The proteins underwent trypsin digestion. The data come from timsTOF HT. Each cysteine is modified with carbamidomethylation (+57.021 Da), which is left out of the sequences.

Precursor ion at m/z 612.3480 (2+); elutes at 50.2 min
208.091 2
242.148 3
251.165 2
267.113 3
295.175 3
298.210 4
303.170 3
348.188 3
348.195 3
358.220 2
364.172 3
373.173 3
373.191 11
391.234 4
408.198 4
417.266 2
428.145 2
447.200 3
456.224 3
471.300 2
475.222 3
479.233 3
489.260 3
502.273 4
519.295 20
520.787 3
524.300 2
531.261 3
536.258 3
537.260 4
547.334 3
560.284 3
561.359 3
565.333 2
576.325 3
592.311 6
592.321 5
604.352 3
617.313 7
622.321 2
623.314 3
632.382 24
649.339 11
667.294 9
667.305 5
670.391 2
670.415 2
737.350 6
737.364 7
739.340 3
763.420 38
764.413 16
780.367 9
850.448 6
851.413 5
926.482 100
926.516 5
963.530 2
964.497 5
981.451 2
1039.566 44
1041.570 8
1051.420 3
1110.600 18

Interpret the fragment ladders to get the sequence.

The neutral mass is 1222.681 Da for the 2+ precursor at m/z 612.3480.

y series, C-terminal end first, starting from the mass of water plus a proton (19.018):
y 391.234: +372.216 = residues not identified by this step
y 519.295: +128.061 = Q
y 632.382: +113.087 = L/I
y 763.420: +131.038 = M
y 926.482: +163.062 = Y
y 1039.566: +113.084 = L/I
y 1110.600: +71.034 = A
Remaining mass between the last y ion and MH+: 113.09 = L/I

Reading from the N-terminal end, the b series starts at a proton (1.007):
b 298.210: +297.203 = residues not identified by this step
b 592.321: +294.111 = possibly F + M(+15.99), or M + Y (order not shown)
b 964.497: +372.176 = perhaps W + W
Spacing between the final b ion and MH+ minus water: 241.18 = possibly K + L/I (order not shown)

b 964.497 plus y 391.234 differs from the neutral mass plus two protons by 131.04 = M

So far the sequence reads LALYMLQM{241.18}, with masses in place of the unread parts. L is written for L/I.

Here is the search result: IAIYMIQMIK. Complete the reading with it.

241.18 = IK (calculated 241.179)
Calculated mass 1222.682 Da; observed 1222.681 Da.

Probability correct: 99%
Assignments: 242.148 internal IQ | 298.210 b3 | 348.188 internal AIY | 373.191 internal MIQ | 391.234 y3 | 479.233 internal AIYM | 502.273 y4-NH3 | 519.295 y4 | 592.321 b5 | 632.382 y5 | 763.420 y6 | 926.482 y7 | 964.497 b8 | 1039.566 y8 | 1110.600 y9